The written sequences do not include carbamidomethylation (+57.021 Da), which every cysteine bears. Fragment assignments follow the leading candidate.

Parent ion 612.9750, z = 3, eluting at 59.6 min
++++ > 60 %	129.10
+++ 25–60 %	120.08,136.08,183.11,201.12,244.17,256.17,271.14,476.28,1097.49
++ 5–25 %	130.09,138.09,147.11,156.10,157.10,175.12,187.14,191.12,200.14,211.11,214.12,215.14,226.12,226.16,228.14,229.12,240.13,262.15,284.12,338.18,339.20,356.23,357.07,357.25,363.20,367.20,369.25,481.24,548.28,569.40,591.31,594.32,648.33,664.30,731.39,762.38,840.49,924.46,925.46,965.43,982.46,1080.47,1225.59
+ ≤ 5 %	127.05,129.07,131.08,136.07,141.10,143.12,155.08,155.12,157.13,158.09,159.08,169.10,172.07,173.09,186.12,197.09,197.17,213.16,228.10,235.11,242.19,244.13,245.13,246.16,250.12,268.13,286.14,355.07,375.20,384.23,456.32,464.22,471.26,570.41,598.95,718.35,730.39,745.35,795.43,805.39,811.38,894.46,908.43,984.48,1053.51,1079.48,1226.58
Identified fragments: y1+ 175.12, y2+ 262.15, y3+ 363.20, y4+ 476.28, y5+ 591.31, y6+ 648.33, y7+ 762.38, y9+ 982.46, y10+ 1097.49, y11+ 1225.59, b2+ 229.12, b3+ 286.14, y1-NH3+ 158.09, y2-NH3+ 245.13, y7-NH3+ 745.35, y9-NH3+ 965.43, y10-H2O+ 1079.48, y10-NH3+ 1080.47, y13-NH3++ 718.35, b2-H2O+ 211.11, b3-H2O+ 268.13, b4-H2O+ 367.20, b5-H2O+ 481.24, b6-H2O+ 594.32, a2+ 201.12, internal VGV 256.17, internal GVN 271.14, internal NLK 356.23, internal GVNL 384.23, internal NLKN[+0.9840] 471.26, immonium Y 136.08
Match: EVGVNLKN[+0.9840]GYNGDLTSR (prob. 98%)
Mods: deamidation on N8; Chemical formula: C77H125N23O29; Monoisotopic mass: 1835.9014 Da; Matched intensity: 43%; Bonds covered: 12 of 16; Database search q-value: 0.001; Measured neutral mass: 1835.903 Da; Residues whose order the peaks leave open: E1-V2, V4-L6, G9-Y10

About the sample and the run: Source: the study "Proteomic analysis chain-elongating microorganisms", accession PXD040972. The sample: organism: Clostridium kluyveri-dominated enrichment culture; material: cell pellet; medium: mineral medium. Digestion enzyme: trypsin. Which instrument and fragmentation? Q Exactive and HCD.